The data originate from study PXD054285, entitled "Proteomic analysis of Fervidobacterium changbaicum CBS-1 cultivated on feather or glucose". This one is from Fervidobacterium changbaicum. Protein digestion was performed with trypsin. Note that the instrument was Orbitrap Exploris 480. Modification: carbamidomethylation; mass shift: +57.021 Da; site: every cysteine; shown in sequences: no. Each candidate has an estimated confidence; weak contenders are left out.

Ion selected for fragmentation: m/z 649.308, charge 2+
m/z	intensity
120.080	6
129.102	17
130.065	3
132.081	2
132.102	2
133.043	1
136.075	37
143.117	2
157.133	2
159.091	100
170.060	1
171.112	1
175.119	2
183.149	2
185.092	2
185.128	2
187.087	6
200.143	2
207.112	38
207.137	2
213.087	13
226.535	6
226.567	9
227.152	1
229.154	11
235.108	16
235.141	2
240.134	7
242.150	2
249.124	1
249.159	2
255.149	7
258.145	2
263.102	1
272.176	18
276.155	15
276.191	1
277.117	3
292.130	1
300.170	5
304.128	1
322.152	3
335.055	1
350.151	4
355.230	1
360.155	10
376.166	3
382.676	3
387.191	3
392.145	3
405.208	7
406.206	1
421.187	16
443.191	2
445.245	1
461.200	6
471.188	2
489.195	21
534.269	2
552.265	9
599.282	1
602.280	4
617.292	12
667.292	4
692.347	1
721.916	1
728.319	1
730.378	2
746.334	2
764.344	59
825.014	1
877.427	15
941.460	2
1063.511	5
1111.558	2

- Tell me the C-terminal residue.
  That is glutamate (E).

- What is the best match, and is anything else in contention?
  AYWLPDFEKE - secure

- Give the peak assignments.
  276.16 -> y2; 552.27 -> y4; 667.29 -> y5; 764.34 -> y6; 382.68 -> y6++; 877.43 -> y7; 1063.51 -> y8; 235.11 -> b2; 421.19 -> b3; 534.27 -> b4; 258.15 -> y2-H2O; 387.19 -> y3-H2O; 746.33 -> y6-H2O; 207.11 -> a2; 185.09 -> internal PD-CO; 213.09 -> internal PD; 249.12 -> internal FE-CO; 263.10 -> internal DF; 272.18 -> internal WL-CO; 277.12 -> internal FE; 300.17 -> internal WL; 322.15 -> internal YW-CO; 350.15 -> internal YW; 360.16 -> internal PDF; 392.15 -> internal DFE; 489.20 -> internal PDFE; 617.29 -> internal PDFEK; 120.08 -> imm F; 136.08 -> imm Y; 159.09 -> imm W

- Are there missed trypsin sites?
  1 missed, following K9.

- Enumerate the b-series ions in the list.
  b2, b3 and b4.